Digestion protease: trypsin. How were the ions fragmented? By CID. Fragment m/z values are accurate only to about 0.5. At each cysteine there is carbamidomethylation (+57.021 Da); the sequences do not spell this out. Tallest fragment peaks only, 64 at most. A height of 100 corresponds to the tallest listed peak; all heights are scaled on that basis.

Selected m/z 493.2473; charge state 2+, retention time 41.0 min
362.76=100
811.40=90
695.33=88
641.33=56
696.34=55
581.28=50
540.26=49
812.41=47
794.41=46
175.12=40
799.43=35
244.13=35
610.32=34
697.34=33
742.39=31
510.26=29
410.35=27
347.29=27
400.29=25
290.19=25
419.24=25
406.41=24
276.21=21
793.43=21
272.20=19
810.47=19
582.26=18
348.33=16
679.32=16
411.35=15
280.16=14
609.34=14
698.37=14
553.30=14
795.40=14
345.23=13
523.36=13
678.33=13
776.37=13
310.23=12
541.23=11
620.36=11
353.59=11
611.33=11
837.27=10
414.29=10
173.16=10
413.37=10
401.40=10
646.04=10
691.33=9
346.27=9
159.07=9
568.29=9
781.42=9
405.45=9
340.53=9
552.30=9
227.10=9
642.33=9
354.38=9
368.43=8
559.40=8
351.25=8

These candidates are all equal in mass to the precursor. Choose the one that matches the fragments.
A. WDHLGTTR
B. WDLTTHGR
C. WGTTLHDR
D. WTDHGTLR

Answer: C (WGTTLHDR). The matched b and y ions number 8 for A, 5 for B, 14 for C and 7 for D.

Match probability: 0.99
Peaks accounted for: y1 (175.12), y2 (290.19), y4 (540.26), y5 (641.33), y6 (742.39), y7 (799.43), y7++ (400.29), b2 (244.13), b3 (345.23), b7 (811.40), y7-H2O (781.42), b6-H2O (678.33), b7-H2O (793.43), y4 M+1 (541.23), y5 M+1 (642.33), b7 M+1 (812.41)